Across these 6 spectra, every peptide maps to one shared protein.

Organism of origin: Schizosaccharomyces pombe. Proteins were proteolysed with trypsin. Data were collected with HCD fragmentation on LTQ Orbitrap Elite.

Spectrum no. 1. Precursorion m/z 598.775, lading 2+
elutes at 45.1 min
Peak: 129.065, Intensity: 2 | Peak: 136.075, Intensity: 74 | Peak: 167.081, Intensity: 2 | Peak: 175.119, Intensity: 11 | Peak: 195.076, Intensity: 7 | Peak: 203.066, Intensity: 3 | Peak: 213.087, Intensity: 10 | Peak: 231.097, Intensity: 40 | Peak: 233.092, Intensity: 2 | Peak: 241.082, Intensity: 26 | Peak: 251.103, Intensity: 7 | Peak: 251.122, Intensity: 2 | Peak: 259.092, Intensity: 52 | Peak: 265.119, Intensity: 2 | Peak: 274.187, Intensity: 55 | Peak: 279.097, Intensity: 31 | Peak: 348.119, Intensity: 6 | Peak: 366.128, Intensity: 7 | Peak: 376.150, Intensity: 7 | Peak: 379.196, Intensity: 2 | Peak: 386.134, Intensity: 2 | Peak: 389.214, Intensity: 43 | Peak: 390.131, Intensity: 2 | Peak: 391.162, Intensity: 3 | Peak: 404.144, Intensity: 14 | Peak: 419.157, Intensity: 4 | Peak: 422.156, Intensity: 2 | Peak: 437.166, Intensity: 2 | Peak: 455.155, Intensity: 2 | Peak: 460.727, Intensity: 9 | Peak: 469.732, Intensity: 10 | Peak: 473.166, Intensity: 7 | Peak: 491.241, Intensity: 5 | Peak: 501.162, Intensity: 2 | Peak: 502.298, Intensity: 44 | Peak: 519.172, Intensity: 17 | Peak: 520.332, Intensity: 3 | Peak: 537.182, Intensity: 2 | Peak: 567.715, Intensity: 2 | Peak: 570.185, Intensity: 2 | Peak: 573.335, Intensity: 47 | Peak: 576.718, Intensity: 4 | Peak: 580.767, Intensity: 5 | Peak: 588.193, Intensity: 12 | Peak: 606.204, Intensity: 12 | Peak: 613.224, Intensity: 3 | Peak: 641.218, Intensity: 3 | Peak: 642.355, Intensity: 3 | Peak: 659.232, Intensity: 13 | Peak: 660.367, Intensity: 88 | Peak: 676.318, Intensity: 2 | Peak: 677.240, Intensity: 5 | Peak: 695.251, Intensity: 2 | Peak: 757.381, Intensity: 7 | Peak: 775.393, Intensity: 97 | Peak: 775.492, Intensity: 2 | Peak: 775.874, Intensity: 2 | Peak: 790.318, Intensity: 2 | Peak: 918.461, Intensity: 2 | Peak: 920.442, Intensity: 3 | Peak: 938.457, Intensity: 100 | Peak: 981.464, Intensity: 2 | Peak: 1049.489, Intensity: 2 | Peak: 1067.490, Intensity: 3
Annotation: 136.075 [immonium Y], 175.119 [y(1)], 203.066 [internal DS], 231.097 [a(2)], 241.082 [b(2)-H2O], 251.103 [internal YD-CO], 259.092 [b(2)], 274.187 [y(2)], 279.097 [internal YD], 348.119 [internal YDS-H2O], 366.128 [internal YDS], 379.196 [y(7)-H2O²⁺], 389.214 [y(3)], 404.144 [b(3)-H2O], 422.156 [b(3)], 437.166 [internal YDSA], 460.727 [y(8)-H2O²⁺], 469.732 [y(8)²⁺], 502.298 [y(4)], 519.172 [b(4)-H2O], 537.182 [b(4)], 573.335 [y(5)], 606.204 [b(5)-H2O], 642.355 [y(6)-H2O], 660.367 [y(6)], 677.240 [b(6)-H2O], 695.251 [b(6)], 757.381 [y(7)-H2O], 775.393 [y(7)], 790.318 [b(7)-H2O], 920.442 [y(8)-H2O], 938.457 [y(8)], 1049.489 [y(9)-H2O], 1067.490 [y(9)]
Candidate: EEYDSAIDVR (confidence 99%)

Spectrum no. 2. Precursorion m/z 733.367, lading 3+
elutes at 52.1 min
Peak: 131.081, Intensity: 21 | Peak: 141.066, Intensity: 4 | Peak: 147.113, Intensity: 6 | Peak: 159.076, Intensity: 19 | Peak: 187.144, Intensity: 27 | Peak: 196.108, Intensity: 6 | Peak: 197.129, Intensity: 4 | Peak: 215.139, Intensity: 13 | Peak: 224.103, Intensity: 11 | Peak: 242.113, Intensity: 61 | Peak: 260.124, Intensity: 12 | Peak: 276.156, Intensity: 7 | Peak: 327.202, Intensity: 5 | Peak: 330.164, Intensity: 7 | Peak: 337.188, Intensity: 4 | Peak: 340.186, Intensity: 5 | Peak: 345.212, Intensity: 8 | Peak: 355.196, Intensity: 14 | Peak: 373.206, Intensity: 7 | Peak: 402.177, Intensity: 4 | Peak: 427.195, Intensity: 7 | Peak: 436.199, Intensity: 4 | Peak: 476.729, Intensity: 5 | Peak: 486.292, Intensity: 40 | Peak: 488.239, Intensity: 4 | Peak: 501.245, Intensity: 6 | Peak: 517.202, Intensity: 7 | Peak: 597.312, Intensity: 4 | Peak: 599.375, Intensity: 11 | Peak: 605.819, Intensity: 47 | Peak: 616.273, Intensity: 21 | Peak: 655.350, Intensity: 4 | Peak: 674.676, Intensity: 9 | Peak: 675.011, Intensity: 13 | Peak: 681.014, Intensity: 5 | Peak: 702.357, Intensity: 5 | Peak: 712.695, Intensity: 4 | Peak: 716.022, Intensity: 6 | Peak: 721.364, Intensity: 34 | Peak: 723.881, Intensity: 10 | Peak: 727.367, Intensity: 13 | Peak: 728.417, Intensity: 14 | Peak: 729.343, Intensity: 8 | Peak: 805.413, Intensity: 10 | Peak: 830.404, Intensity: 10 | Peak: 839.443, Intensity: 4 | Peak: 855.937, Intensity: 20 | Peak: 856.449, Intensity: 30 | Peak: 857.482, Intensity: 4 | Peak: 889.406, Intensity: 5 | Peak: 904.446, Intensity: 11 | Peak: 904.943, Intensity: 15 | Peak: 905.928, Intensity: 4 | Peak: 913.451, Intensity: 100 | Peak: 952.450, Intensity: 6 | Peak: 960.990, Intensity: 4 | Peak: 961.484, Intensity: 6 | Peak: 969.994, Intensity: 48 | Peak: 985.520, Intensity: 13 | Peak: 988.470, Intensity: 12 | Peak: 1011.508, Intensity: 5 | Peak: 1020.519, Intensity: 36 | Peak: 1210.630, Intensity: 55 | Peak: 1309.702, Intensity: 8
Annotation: 131.081 [a(2)], 141.066 [b(2)-H2O], 147.113 [y(1)], 159.076 [b(2)], 187.144 [internal TL-CO], 197.129 [internal VP], 215.139 [internal TL], 242.113 [b(3)-H2O], 260.124 [b(3)], 276.156 [y(2)], 330.164 [internal TLD], 340.186 [internal ELP], 345.212 [a(4)], 355.196 [b(4)-H2O], 373.206 [b(4)], 402.177 [internal TYH], 436.199 [b(8)-H2O²⁺], 486.292 [y(4)], 488.239 [b(5)], 501.245 [internal TYHV], 517.202 [internal DTYH], 597.312 [y(10)-NH3²⁺], 599.375 [y(5)], 605.819 [y(10)²⁺], 655.350 [y(11)²⁺], 723.881 [y(12)²⁺], 727.367 [precursor-H2O³⁺], 728.417 [y(6)], 805.413 [y(13)²⁺], 839.443 [y(7)-NH3], 855.937 [y(14)²⁺], 889.406 [b(8)], 904.446 [y(15)-H2O²⁺], 904.943 [y(15)-NH3²⁺], 913.451 [y(15)²⁺], 960.990 [y(16)-H2O²⁺], 961.484 [y(16)-NH3²⁺], 969.994 [y(16)²⁺], 985.520 [y(8)], 988.470 [b(9)], 1011.508 [y(17)-H2O²⁺], 1020.519 [y(17)²⁺], 1210.630 [y(10)], 1309.702 [y(11)]
Candidate: GTTLDTYHVPQEQELPLEK (confidence 99%)

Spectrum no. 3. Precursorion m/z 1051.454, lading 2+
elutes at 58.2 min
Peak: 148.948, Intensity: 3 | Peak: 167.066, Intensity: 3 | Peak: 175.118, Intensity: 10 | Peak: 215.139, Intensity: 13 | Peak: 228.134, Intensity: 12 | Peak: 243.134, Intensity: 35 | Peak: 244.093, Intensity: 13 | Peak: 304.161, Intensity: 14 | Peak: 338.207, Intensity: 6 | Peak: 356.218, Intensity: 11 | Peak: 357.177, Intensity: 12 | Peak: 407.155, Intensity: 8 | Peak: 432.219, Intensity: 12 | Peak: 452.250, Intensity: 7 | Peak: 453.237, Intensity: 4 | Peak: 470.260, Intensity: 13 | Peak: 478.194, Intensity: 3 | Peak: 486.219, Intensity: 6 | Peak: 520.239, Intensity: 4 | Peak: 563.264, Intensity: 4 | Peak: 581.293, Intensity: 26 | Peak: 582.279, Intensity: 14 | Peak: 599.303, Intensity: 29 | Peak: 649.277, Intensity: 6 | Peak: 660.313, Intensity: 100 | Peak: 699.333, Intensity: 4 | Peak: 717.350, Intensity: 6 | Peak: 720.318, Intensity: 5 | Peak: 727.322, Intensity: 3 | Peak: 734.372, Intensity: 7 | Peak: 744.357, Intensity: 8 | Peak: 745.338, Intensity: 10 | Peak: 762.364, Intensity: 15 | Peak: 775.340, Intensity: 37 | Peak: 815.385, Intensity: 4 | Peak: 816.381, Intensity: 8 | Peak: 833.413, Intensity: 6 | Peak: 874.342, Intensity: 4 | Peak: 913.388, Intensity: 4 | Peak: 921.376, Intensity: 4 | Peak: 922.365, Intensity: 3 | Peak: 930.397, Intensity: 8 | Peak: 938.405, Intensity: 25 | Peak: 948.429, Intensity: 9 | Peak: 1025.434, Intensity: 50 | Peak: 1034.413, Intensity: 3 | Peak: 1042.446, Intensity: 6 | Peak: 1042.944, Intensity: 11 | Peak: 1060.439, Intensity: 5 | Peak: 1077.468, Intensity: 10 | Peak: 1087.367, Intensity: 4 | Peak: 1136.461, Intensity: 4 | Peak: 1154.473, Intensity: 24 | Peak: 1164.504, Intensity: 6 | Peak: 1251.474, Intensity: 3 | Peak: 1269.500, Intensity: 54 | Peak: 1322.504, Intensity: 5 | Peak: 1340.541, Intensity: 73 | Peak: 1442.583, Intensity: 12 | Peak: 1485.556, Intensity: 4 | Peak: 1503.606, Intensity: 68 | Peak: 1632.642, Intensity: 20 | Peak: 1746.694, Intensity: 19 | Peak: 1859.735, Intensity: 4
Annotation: 175.118 [y(1)], 215.139 [a(2)], 228.134 [internal LN], 243.134 [b(2)], 244.093 [internal NE], 304.161 [y(2)], 338.207 [b(3)-H2O], 356.218 [b(3)], 357.177 [internal LNE], 407.155 [internal NEY], 432.219 [y(3)], 452.250 [b(4)-H2O], 453.237 [b(4)-NH3], 470.260 [b(4)], 478.194 [internal NEYA], 520.239 [internal LNEY], 563.264 [y(4)], 581.293 [b(5)-H2O], 582.279 [b(5)-NH3], 599.303 [b(5)], 660.313 [y(5)], 734.372 [a(6)], 744.357 [b(6)-H2O], 745.338 [b(6)-NH3], 762.364 [b(6)], 775.340 [y(6)], 815.385 [b(7)-H2O], 816.381 [b(7)-NH3], 921.376 [y(7)-NH3], 930.397 [y(15)²⁺], 938.405 [y(7)], 948.429 [b(8)], 1025.434 [y(8)], 1042.446 [precursor-H2O²⁺], 1042.944 [precursor-NH3²⁺], 1060.439 [b(9)-NH3], 1077.468 [b(9)], 1136.461 [y(9)-H2O], 1154.473 [y(9)], 1164.504 [b(10)], 1269.500 [y(10)], 1340.541 [y(11)], 1442.583 [b(12)], 1503.606 [y(12)], 1632.642 [y(13)], 1746.694 [y(14)]
Candidate: ELLNEYADESYDPMQER (confidence 99%)

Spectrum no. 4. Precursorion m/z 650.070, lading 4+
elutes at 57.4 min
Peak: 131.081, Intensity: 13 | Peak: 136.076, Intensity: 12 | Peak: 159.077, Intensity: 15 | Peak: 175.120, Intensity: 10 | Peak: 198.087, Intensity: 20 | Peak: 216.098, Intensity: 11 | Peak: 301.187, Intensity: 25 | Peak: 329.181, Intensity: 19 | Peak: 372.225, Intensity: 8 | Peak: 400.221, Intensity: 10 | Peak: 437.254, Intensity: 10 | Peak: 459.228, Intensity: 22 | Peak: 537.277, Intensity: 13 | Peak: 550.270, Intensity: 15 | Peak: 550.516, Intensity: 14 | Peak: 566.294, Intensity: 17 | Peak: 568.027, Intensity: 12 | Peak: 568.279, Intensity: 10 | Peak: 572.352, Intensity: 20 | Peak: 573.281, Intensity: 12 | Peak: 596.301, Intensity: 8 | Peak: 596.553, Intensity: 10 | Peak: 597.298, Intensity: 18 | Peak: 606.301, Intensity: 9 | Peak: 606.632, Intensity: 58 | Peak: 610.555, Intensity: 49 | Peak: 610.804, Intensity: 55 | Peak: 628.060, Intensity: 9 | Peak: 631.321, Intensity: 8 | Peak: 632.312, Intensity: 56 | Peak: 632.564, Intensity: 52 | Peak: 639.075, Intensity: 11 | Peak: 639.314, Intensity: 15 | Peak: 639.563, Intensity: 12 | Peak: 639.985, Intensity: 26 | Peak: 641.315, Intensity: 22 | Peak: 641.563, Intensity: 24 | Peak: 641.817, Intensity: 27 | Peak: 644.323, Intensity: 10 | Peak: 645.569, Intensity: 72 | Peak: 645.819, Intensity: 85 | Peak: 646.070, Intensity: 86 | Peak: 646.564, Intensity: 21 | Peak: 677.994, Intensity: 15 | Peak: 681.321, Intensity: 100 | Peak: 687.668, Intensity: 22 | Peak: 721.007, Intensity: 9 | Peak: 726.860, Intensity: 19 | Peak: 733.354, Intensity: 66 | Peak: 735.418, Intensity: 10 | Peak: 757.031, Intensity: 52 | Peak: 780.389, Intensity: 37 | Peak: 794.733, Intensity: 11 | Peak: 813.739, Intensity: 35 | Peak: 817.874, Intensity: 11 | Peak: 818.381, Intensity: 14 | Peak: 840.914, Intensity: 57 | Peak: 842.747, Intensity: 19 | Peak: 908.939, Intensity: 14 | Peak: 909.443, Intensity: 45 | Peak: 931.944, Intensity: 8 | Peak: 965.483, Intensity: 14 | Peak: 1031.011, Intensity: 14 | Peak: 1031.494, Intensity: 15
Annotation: 131.081 [a(2)], 136.076 [immonium Y], 159.077 [b(2)], 175.120 [y(1)], 198.087 [b(3)-H2O], 216.098 [b(3)], 301.187 [a(4)], 329.181 [b(4)], 372.225 [a(5)], 400.221 [b(5)], 437.254 [y(3)], 459.228 [y(7)²⁺], 537.277 [b(6)], 566.294 [y(4)], 573.281 [y(9)²⁺], 596.301 [y(20)⁴⁺], 596.553 [y(20)⁴⁺+i], 606.301 [y(15)³⁺], 606.632 [b(17)³⁺], 610.555 [y(21)⁴⁺], 610.804 [y(21)⁴⁺+i], 632.312 [y(22)⁴⁺], 632.564 [y(22)⁴⁺+i], 645.569 [precursor-H2O⁴⁺], 645.819 [precursor-NH3⁴⁺], 646.070 [precursor-NH3⁴⁺+i], 677.994 [b(19)³⁺], 681.321 [y(5)], 687.668 [y(17)³⁺], 721.007 [b(20)³⁺], 726.860 [b(14)²⁺], 733.354 [y(18)³⁺], 757.031 [y(19)³⁺], 780.389 [y(6)], 794.733 [y(20)³⁺], 813.739 [y(21)³⁺], 840.914 [b(16)²⁺], 842.747 [y(22)³⁺], 908.939 [y(15)²⁺], 909.443 [b(17)²⁺], 965.483 [y(16)²⁺], 1031.011 [y(17)²⁺]
Candidate: ASGLAHMIATMRPDIDHVDEYVR (confidence 99%)

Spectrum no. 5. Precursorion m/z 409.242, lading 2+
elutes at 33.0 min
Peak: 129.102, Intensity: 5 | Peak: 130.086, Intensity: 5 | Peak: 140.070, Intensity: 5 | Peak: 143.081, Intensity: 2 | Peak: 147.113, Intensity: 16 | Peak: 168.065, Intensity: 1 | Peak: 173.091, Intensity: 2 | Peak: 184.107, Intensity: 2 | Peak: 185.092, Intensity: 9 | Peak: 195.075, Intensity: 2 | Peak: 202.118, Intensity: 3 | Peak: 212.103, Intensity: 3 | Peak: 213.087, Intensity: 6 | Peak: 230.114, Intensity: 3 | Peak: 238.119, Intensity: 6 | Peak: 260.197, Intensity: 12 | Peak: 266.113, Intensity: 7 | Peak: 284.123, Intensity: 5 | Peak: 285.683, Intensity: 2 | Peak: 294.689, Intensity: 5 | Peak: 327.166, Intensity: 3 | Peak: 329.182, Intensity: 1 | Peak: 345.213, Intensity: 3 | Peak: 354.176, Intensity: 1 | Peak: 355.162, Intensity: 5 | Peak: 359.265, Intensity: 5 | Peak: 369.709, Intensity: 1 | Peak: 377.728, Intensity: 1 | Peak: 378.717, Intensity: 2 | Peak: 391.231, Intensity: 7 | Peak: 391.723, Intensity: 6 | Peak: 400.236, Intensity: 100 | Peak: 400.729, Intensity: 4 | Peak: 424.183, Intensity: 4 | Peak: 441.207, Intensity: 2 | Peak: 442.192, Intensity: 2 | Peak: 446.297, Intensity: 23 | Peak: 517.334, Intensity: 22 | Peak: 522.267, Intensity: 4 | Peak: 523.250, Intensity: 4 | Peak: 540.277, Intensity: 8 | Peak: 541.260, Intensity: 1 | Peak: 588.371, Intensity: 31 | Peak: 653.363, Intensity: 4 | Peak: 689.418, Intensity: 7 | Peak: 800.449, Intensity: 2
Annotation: 129.102 [y(1)-H2O], 130.086 [y(1)-NH3], 143.081 [internal AA], 147.113 [y(1)], 173.091 [internal TA], 202.118 [a(2)], 212.103 [b(2)-H2O], 213.087 [b(2)-NH3], 230.114 [b(2)], 260.197 [y(2)], 284.123 [b(3)-NH3], 285.683 [y(6)-H2O²⁺], 294.689 [y(6)²⁺], 329.182 [internal AASV], 345.213 [y(7)²⁺], 354.176 [b(4)-H2O], 355.162 [b(4)-NH3], 359.265 [y(3)], 400.236 [precursor-H2O²⁺], 400.729 [precursor-NH3²⁺], 441.207 [b(5)-H2O], 442.192 [b(5)-NH3], 446.297 [y(4)], 517.334 [y(5)], 540.277 [b(6)-H2O], 541.260 [b(6)-NH3], 588.371 [y(6)], 653.363 [b(7)-H2O], 689.418 [y(7)]
Candidate: QTAASVIK (confidence 99%)

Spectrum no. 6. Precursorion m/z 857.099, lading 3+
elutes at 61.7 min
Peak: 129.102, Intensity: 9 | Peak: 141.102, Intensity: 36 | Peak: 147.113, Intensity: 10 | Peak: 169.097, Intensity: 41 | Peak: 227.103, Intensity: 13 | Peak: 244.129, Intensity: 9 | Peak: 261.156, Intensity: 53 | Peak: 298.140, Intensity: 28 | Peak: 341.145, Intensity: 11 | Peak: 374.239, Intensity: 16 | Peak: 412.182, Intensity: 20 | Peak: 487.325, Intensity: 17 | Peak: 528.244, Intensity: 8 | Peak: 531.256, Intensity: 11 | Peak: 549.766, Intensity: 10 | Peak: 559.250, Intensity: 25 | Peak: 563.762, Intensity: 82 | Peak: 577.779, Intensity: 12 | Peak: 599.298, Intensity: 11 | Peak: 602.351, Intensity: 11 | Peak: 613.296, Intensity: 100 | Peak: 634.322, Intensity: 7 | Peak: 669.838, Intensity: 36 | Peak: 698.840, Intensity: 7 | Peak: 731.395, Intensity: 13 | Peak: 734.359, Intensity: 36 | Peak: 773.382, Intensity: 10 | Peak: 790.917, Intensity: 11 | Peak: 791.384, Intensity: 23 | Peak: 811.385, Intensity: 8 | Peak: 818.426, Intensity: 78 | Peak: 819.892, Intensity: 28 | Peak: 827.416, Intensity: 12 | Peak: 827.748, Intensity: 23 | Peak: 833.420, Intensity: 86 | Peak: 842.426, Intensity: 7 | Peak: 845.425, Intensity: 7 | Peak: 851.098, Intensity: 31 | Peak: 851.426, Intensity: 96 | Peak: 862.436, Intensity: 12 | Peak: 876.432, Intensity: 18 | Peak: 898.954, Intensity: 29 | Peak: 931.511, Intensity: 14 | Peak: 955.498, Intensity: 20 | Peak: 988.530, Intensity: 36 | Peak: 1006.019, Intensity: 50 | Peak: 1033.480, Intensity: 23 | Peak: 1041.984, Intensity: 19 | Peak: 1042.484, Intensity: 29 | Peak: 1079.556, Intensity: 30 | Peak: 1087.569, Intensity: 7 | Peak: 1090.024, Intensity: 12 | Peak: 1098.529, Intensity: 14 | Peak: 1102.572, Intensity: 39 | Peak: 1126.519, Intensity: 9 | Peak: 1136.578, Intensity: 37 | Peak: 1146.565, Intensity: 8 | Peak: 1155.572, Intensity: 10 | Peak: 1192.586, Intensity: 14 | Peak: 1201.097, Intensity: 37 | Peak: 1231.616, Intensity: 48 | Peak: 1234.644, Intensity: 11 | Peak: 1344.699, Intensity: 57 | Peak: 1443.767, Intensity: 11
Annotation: 129.102 [y(1)-H2O], 141.102 [a(2)], 147.113 [y(1)], 169.097 [b(2)], 227.103 [internal PE], 244.129 [y(2)-NH3], 261.156 [y(2)], 298.140 [b(3)], 341.145 [internal PEN], 374.239 [y(3)], 412.182 [b(4)], 487.325 [y(4)], 531.256 [a(5)], 559.250 [b(5)], 563.762 [b(10)²⁺], 602.351 [y(5)], 613.296 [b(11)²⁺], 669.838 [b(12)²⁺], 731.395 [y(6)], 734.359 [b(13)²⁺], 773.382 [b(7)], 790.917 [y(14)²⁺], 791.384 [b(14)²⁺], 811.385 [b(15)-NH3²⁺], 818.426 [y(7)], 819.892 [b(15)²⁺], 833.420 [y(22)³⁺], 851.098 [precursor-H2O³⁺], 851.426 [precursor-NH3³⁺], 876.432 [b(16)²⁺], 898.954 [y(16)²⁺], 931.511 [y(8)], 955.498 [y(17)²⁺], 988.530 [y(9)], 1006.019 [y(18)²⁺], 1033.480 [b(19)-NH3²⁺], 1041.984 [b(19)²⁺], 1042.484 [b(19)²⁺+i], 1079.556 [y(19)²⁺], 1098.529 [b(20)²⁺], 1102.572 [y(10)], 1126.519 [b(10)], 1136.578 [y(20)²⁺], 1146.565 [b(21)-NH3²⁺], 1192.586 [y(21)-NH3²⁺], 1201.097 [y(21)²⁺], 1231.616 [y(11)], 1344.699 [y(12)], 1443.767 [y(13)]
Candidate: APENFTISEHVIENGISEDLINK (confidence 99%)

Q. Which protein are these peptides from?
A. U2 snRNP component prp10 (prp10, Q10178).

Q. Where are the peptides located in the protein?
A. EEYDSAIDVR (77-86), ELLNEYADESYDPMQER (117-133), APENFTISEHVIENGISEDLINK (258-280), GTTLDTYHVPQEQELPLEK (331-349), ASGLAHMIATMRPDIDHVDEYVR (504-526), QTAASVIK (1087-1094).

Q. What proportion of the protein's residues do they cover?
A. Residue count: 100 covered of 1205 total (8%).